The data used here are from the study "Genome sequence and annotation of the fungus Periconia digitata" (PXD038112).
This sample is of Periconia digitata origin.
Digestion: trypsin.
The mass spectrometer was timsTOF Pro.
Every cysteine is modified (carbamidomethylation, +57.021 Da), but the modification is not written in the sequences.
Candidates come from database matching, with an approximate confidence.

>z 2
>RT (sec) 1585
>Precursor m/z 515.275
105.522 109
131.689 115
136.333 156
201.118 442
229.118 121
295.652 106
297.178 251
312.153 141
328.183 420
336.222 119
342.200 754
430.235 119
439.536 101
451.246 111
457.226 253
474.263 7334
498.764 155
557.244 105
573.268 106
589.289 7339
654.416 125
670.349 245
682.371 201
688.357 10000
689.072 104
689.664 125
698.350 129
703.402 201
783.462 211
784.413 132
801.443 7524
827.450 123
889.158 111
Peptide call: DLLVDPTTR
Probability: 99%
Runners-up: none
Modified residues: none | Formula: C44H76N12O16 | Calculated mass: 1028.5502 Da | Matched intensity: 90% | Backbone bonds with an ion: 4 of 8 | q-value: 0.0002 | From protein: D-xylose 1-dehydrogenase (NADP(+), D-xylono-1,5-lactone-forming) (PDIGIT_LOCUS15147, A0A9W4XX53) | Taxon: Periconia digitata
Ion assignments: b2 (229.118); int. VDP (312.153); int. LVD (328.183); b3 (342.200); y4 (474.263); y5 (589.289); y6-H2O (670.349); y6 (688.357); y7-NH3 (784.413); y7 (801.443)